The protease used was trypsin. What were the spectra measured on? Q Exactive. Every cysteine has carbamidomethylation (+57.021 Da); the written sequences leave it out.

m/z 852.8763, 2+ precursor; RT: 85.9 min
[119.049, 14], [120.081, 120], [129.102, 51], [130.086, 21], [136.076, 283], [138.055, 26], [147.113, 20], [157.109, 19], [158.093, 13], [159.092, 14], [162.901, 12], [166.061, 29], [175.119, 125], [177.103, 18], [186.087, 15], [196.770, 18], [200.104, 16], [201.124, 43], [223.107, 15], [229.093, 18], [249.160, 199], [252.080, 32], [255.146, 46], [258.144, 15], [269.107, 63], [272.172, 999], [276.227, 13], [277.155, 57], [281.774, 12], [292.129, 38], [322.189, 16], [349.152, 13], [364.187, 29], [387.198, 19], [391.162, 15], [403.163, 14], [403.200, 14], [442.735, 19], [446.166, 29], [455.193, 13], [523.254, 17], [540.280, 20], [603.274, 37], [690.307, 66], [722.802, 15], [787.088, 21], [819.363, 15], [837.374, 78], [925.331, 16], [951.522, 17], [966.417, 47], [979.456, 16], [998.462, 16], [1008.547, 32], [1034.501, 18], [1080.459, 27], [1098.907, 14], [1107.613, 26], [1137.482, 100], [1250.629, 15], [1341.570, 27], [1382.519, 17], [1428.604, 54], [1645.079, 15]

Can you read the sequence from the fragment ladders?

Precursor neutral mass is 1703.738 Da (m/z 852.8763, charge state 2+).

y ions, from the C-terminus, starting at water plus a proton (19.018):
y1 175.119: +156.101 = R
y2 272.172: +97.053 = P
y3 387.198: +115.026 = D
y5 603.274: +216.076 = a gap that fits D + T, or E + S (order open)
y6 690.307: +87.033 = S
y7 837.374: +147.067 = F
y8 966.417: +129.043 = E
y9 1080.459: +114.042 = N
y10 1137.482: +57.023 = G
y12 1341.570: +204.088 = a gap that fits F + G (order open)
y13 1428.604: +87.034 = S
MH+ minus the last y ion: 276.14 = a gap that fits L/I + Y (order open)

The b ions, taken from the N-terminus, build up from a proton (1.007):
b2 277.155: +276.148 = a gap that fits L/I + Y (order open)
b3 364.187: +87.032 = S

From these steps alone: [276.148 Da]S[204.088 Da]GNEFS[216.076 Da]DPR.

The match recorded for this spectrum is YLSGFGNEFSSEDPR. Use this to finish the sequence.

YL weighs 276.147, for the gap of 276.148.
GF weighs 204.090, for the gap of 204.088.
SE weighs 216.075, for the gap of 216.076.
Whole peptide: calculated 1703.743 Da, measured 1703.738.

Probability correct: 99%
Identified fragments:
272.172 y2+
136.076 immonium Y
249.160 a2+
175.119 y1+
120.081 immonium F
1137.482 y10+
837.374 y7+
690.307 y6+
277.155 b2+
1428.604 y13+
966.417 y8+
255.146 y2-NH3+
201.124 internal-LS
292.129 internal-SGF
603.274 y5+
364.187 b3+
1341.570 y12+
1080.459 y9+
157.109 y1-H2O+
387.198 y3+
819.363 y7-H2O+
258.144 internal-LSG
391.162 internal-NEF
403.200 b4-H2O+
349.152 internal-SGFG
158.093 y1-NH3+